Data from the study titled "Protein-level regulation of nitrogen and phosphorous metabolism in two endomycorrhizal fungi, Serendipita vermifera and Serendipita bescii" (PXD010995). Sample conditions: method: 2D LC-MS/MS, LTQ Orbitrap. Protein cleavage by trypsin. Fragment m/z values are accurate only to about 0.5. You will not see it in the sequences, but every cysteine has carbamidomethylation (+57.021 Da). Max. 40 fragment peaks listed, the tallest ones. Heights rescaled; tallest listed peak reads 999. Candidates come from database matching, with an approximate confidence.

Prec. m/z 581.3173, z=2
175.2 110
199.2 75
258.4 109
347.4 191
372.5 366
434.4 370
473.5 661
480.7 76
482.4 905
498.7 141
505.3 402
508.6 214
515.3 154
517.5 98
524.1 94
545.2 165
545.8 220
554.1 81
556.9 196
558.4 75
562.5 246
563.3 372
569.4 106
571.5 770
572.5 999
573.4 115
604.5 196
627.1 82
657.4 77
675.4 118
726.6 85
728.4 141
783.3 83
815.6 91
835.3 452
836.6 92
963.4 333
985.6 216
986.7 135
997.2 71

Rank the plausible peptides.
{"VVQCAVASSLK": 0.99}

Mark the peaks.
199.2 = b2; 347.4 = y3; 434.4 = y4; 482.4 = y9++; 505.3 = y5; 558.4 = b5; 572.5 = p-H2O++; 604.5 = y6; 675.4 = y7; 728.4 = b7; 815.6 = b8; 835.3 = y8; 963.4 = y9

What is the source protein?
Glucooligosaccharide oxidase (M408DRAFT_235662, A0A0C3BJJ0), residues 64 to 74.

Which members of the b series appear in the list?
b2, b5, b7 and b8.

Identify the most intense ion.
m/z 572.5 is identified as p-H2O++, representing the whole peptide after loss of water.

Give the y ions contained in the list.
y3, y4, y5, y6, y7, y8 and y9.